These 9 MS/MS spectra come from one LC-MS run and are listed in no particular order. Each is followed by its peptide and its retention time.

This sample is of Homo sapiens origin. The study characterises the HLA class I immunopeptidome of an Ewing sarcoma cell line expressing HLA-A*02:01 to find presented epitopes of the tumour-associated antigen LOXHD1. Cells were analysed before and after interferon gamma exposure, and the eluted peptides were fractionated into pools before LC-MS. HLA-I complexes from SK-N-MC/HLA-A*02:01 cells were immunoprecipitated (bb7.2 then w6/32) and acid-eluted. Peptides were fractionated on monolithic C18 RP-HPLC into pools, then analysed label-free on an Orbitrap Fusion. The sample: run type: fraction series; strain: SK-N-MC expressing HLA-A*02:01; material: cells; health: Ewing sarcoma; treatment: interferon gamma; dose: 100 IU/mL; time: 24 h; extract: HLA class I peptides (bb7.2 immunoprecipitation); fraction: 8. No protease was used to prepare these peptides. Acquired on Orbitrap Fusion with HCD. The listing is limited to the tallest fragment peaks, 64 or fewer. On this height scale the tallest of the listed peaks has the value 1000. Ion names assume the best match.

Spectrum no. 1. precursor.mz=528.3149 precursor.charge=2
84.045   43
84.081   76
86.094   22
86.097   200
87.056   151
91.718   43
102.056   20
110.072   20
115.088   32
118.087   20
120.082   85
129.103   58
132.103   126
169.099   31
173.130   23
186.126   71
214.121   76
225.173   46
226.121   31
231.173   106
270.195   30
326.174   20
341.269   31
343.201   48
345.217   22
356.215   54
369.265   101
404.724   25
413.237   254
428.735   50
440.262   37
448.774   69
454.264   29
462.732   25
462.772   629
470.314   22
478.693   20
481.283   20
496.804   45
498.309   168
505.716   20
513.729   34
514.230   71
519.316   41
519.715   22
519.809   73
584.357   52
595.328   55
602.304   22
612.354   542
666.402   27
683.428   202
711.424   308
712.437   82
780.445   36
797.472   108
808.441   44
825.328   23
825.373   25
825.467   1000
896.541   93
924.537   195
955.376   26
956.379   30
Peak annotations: y1 at 132.103, y2 at 231.173, y3 at 345.217, b2 at 270.195, b3 at 369.265, b4 at 498.309, b5 at 612.354, b6 at 711.424, b6 2+ at 356.215, b7 at 825.467, b7 2+ at 413.237, b8 at 924.537, b8 2+ at 462.772, b4-NH3 at 481.283, b5-NH3 at 595.328, b7-NH3 at 808.441, b7-NH3 2+ at 404.724, a3 at 341.269, a4 at 470.314, a5 at 584.357, a6 at 683.428, a7 at 797.472, a8 at 896.541, precursor-H2O 2+ at 519.316, precursor-NH3 2+ at 519.809, internal-NV-CO at 186.126, internal-NV at 214.121, imm. E-H2O at 84.045, imm. L/I at 86.097, imm. N at 87.056, imm. E at 102.056
Best candidate: RIVENVNVI (99%)
tR = 56.2 min

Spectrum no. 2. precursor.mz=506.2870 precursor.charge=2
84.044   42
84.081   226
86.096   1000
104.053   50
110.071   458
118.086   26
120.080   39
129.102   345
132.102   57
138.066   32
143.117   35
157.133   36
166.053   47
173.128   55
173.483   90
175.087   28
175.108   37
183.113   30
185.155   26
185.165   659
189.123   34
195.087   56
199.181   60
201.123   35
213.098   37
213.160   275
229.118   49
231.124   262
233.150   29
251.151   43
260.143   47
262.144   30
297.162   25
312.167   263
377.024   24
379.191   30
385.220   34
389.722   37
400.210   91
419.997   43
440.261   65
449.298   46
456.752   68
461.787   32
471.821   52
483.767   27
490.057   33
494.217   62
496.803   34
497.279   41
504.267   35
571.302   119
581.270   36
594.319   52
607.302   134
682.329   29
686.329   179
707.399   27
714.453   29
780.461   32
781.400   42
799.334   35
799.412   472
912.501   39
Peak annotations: y1 at 118.086, y2 at 175.108, y3 at 312.167, y4 at 440.261, y5 at 571.302, y6 at 686.329, y7 at 799.412, y7 2+ at 400.210, y8 at 912.501, y8 2+ at 456.752, b2 at 213.160, y7-H2O at 781.400, a2 at 185.165, precursor-H2O 2+ at 497.279, internal-HG at 195.087, internal-LD-CO at 201.123, internal-LD at 229.118, internal-MK at 260.143, imm. K-NH3 at 84.081, imm. L/I at 86.096, imm. M at 104.053, imm. H at 110.071
Best candidate: VILDMKHGV (99%)
tR = 45.0 min

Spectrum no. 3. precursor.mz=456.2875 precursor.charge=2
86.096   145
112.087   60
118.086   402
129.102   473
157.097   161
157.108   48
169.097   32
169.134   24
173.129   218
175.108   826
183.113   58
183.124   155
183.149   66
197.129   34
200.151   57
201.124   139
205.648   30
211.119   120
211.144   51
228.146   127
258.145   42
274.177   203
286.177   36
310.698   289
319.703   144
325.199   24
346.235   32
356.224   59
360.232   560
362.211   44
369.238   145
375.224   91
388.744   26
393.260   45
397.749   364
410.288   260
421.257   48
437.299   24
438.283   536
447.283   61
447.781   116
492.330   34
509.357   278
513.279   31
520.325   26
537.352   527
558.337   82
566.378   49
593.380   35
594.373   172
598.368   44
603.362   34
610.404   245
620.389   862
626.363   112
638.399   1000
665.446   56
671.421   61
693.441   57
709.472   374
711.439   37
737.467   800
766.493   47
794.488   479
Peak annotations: y1 at 118.086, y2 at 175.108, y3 at 274.177, y4 at 375.224, b2 at 228.146, b3 at 325.199, b4 at 438.283, b5 at 537.352, b6 at 638.399, b6 2+ at 319.703, b7 at 737.467, b7 2+ at 369.238, b8 at 794.488, b8 2+ at 397.749, y2-H2O at 157.097, b2-NH3 at 211.119, b4-NH3 at 421.257, b5-NH3 at 520.325, b6-H2O at 620.389, b6-H2O 2+ at 310.698, b7-H2O 2+ at 360.232, b8-H2O 2+ at 388.744, a2 at 200.151, a4 at 410.288, a5 at 509.357, a6 at 610.404, a7 at 709.472, a8 at 766.493, precursor-H2O 2+ at 447.283, internal-AP at 169.097, internal-VT-CO at 173.129, internal-VT-H2O at 183.113, internal-PI-CO at 183.149, internal-VT at 201.124, internal-PI at 211.144, internal-TVG at 258.145, imm. L/I at 86.096, imm. R-NH3 at 112.087
Best candidate: RAPIVTVGV (99%)
tR = 53.0 min

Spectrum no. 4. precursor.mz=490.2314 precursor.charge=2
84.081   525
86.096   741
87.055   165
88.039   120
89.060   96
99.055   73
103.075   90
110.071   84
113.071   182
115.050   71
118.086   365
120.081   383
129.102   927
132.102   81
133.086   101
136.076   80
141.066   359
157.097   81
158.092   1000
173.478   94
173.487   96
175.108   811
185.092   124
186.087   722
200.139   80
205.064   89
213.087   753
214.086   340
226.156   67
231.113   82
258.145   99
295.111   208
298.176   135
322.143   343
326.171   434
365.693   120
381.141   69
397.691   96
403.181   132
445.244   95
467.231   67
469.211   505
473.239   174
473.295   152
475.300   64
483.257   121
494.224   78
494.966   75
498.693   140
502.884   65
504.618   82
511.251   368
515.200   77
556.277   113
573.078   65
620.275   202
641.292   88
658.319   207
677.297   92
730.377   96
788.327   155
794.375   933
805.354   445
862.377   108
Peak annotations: y1 at 118.086, y2 at 175.108, y3 at 322.143, y4 at 469.211, y7 at 794.375, b2 at 186.087, b5 at 511.251, b6 at 658.319, b7 at 805.354, b8 at 862.377, y2-H2O at 157.097, y3-CH4SO at 258.145, y7-CH4SO at 730.377, b4-NH3 at 381.141, b5-NH3 at 494.224, b6-NH3 at 641.292, b7-NH3 at 788.327, a1 at 87.055, a2 at 158.092, a5 at 483.257, internal-PD-CO at 185.092, internal-M[+15.9949]G at 205.064, internal-PD at 213.087, internal-FM[+15.9949] at 295.111, internal-PDI at 326.171, internal-PDIF at 473.239, internal-PDIFM[+15.9949] at 620.275, internal-PDIFM[+15.9949]G at 677.297, imm. L/I at 86.096, imm. D at 88.039, imm. F at 120.081
Best candidate: NAPDIFM[+15.9949]GV (99%)
tR = 81.4 min

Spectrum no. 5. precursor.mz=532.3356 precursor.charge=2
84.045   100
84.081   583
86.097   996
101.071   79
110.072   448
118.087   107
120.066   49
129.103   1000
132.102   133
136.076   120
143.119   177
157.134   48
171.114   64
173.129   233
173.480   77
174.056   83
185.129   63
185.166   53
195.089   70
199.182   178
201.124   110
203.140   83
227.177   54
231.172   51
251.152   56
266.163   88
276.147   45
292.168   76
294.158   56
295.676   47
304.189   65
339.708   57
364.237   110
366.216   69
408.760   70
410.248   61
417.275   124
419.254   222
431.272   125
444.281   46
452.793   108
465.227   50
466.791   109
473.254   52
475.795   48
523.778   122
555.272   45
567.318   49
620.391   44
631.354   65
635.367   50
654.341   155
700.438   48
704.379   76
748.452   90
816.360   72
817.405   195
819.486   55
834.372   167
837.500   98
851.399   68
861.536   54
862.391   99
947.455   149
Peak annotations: y1 at 132.102, y2 at 203.140, y4 at 444.281, y6 at 700.438, y7 at 837.500, y7 2+ at 419.254, y8 2+ at 475.795, b2 at 227.177, b3 at 364.237, b5 at 620.391, b6 at 748.452, b7 at 861.536, b7 2+ at 431.272, b8 2+ at 466.791, y2-H2O at 185.129, b6-NH3 2+ at 366.216, a2 at 199.182, imm. Q-NH3 at 84.045, imm. K-NH3 at 84.081, imm. L/I at 86.097, imm. Q at 101.071, imm. H at 110.072
Best candidate: LLHKQQIAL (99%)
tR = 41.0 min

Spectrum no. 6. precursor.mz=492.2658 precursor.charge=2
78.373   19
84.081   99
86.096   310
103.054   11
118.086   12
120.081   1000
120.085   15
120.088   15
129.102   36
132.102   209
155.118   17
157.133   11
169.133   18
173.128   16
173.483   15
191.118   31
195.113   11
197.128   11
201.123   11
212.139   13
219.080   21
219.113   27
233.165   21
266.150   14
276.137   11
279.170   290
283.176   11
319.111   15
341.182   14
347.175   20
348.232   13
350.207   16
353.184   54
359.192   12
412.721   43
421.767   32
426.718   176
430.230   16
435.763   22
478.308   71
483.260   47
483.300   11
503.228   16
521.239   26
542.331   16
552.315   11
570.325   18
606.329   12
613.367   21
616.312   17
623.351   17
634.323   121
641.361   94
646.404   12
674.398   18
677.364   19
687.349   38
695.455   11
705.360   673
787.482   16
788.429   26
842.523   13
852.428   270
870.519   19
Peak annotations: y1 at 132.102, y2 at 279.170, y3 at 350.207, b2 at 276.137, b3 at 347.175, b5 at 521.239, b6 at 634.323, b7 at 705.360, b7 2+ at 353.184, b8 at 852.428, b8 2+ at 426.718, b2-CH4SO at 212.139, b3-CH4SO at 283.176, b5-H2O at 503.228, b6-CH4SO at 570.325, b6-H2O at 616.312, b7-CH4SO at 641.361, b7-H2O at 687.349, b8-CH4SO at 788.429, a6 at 606.329, a7 at 677.364, precursor-H2O 2+ at 483.260, internal-SL-CO at 173.128, internal-AF-CO at 191.118, internal-SL at 201.123, internal-M[+15.9949]A at 219.080, internal-AF at 219.113, internal-ASSL at 359.192, imm. K-NH3 at 84.081, imm. L/I at 86.096, imm. F at 120.081
Best candidate: KM[+15.9949]ASSLAFL (99%)
tR = 64.3 min

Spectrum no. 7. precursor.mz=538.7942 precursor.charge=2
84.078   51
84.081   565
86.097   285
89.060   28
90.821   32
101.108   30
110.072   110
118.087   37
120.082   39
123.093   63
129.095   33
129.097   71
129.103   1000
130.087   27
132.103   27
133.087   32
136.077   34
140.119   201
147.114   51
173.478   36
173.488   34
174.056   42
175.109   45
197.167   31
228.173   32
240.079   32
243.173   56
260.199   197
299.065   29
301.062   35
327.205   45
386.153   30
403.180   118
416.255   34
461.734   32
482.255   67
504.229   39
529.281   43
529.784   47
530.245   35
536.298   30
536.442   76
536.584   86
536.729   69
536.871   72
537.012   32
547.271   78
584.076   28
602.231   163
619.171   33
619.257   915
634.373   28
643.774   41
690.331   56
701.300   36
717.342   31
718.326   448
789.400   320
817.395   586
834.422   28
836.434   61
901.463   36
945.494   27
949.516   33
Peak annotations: y1 at 132.103, y2 at 260.199, b3 at 403.180, b4 at 504.229, b5 at 619.257, b6 at 718.326, b7 at 817.395, b8 at 945.494, y2-NH3 at 243.173, b3-NH3 at 386.153, b5-NH3 at 602.231, b6-NH3 at 701.300, a6 at 690.331, a7 at 789.400, internal-VK at 228.173, imm. K-NH3 at 84.081, imm. L/I at 86.097, imm. K at 101.108
Best candidate: RMDTDVVKL (99%)
tR = 47.6 min

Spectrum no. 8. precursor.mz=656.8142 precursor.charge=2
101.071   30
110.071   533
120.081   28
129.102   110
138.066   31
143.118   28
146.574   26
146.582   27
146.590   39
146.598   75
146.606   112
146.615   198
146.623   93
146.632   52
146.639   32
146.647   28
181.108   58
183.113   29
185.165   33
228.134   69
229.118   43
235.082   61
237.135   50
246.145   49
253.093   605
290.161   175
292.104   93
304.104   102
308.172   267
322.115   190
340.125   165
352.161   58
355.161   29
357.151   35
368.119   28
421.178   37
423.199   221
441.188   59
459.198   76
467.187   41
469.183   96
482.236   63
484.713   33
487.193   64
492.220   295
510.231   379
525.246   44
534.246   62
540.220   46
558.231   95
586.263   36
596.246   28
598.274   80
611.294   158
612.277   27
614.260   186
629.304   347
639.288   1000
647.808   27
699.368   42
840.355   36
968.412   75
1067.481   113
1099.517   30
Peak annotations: y2 at 246.145, y6 at 699.368, b5 at 614.260, b7 at 840.355, b8 at 968.412, b8 2+ at 484.713, b9 at 1067.481, b9 2+ at 534.246, b10 2+ at 598.274, y2-H2O at 228.134, y2-NH3 at 229.118, b5-H2O at 596.246, a5 at 586.263, precursor-H2O 2+ at 647.808, imm. Q at 101.071, imm. H at 110.071
Best candidate: HM[+15.9949]SELPEQVQV (99%)
tR = 50.8 min

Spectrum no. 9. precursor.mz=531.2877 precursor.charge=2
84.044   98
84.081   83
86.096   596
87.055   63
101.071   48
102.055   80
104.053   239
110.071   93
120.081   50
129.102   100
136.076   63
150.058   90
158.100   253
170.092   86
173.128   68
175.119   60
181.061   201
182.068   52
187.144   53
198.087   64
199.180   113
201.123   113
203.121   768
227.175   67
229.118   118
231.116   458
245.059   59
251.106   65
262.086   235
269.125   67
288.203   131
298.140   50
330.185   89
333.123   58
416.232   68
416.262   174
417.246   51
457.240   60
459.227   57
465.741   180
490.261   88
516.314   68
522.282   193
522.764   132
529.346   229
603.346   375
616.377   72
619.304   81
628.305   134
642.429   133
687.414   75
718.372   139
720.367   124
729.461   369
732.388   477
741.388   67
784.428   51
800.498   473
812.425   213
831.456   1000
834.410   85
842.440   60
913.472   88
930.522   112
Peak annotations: y2 at 288.203, y3 at 417.246, y4 at 516.314, y5 at 603.346, y6 at 732.388, y7 at 831.456, y7 2+ at 416.232, y8 at 930.522, b2 at 231.116, b3 at 330.185, b4 at 459.227, b8 2+ at 465.741, a2 at 203.121, precursor-H2O 2+ at 522.282, internal-VE-CO at 201.123, internal-VE at 229.118, imm. E-H2O at 84.044, imm. L/I at 86.096, imm. E at 102.055, imm. M at 104.053
Best candidate: MVVESVERI (99%)
Looks chimeric with: NM[+15.9949]ASLIQRI, charge 2, m/z 531.29; its peaks: b2 at 262.086, b3 at 333.123, y3 at 416.262, y4 at 529.346, y5 at 642.429, y6 at 729.461, y7 at 800.498
tR = 54.4 min